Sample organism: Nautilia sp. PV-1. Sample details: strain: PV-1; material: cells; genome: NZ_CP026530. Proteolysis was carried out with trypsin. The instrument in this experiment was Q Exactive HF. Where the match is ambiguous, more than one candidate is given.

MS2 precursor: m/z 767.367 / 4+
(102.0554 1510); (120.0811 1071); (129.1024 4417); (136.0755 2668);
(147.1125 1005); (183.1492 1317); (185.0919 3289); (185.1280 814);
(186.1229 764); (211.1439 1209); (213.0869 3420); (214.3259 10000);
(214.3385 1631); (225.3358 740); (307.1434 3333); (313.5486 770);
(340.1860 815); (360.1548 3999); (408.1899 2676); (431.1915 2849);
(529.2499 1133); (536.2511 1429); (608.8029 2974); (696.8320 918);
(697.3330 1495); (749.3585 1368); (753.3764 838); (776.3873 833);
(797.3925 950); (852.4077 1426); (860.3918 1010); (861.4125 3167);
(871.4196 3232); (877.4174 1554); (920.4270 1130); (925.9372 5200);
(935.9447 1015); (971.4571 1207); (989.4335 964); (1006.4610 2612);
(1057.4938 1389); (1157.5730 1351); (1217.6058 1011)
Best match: YGKPLFSSHM(ox)LDLSEEPLEQNVQTC(cam)K, 90%
Modifications: oxidation on M10 and carbamidomethylation on C25; Molecular formula: C133H208N34O45S2; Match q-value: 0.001; From protein: Fructose-bisphosphate aldolase (fbaA, B9L8T6); Protein positions: 131-156; Order not fixed by the main ion series: Y1-D12, S14-E15, P17-L18, N21-V22
Marked peaks:
(102.0554 1510) <E immonium>; (120.0811 1071) <F immonium>; (129.1024 4417) <y1-H2O>; (136.0755 2668) <Y immonium>;
(147.1125 1005) <y1>; (183.1492 1317) <int(PL-CO)>; (185.0919 3289) <unassigned>; (185.1280 814) <unassigned>;
(186.1229 764) <int(GK)>; (211.1439 1209) <int(PL)>; (213.0869 3420) <unassigned>; (214.3259 10000) <unassigned>;
(214.3385 1631) <unassigned>; (225.3358 740) <unassigned>; (307.1434 3333) <y2>; (313.5486 770) <unassigned>;
(340.1860 815) <int(EPL)>; (360.1548 3999) <unassigned>; (408.1899 2676) <y3>; (431.1915 2849) <unassigned>;
(529.2499 1133) <unassigned>; (536.2511 1429) <y4>; (608.8029 2974) <y10(2+)>; (696.8320 918) <b12(2+)>;
(697.3330 1495) <b12(2+) isotope>; (749.3585 1368) <y6>; (753.3764 838) <b13(2+)>; (776.3873 833) <unassigned>;
(797.3925 950) <unassigned>; (852.4077 1426) <b15-H2O(2+)>; (860.3918 1010) <y7-NH3>; (861.4125 3167) <b15(2+)>;
(871.4196 3232) <unassigned>; (877.4174 1554) <y7>; (920.4270 1130) <unassigned>; (925.9372 5200) <b16(2+)>;
(935.9447 1015) <unassigned>; (971.4571 1207) <unassigned>; (989.4335 964) <y8-NH3>; (1006.4610 2612) <y8>;
(1057.4938 1389) <unassigned>; (1157.5730 1351) <unassigned>; (1217.6058 1011) <unassigned>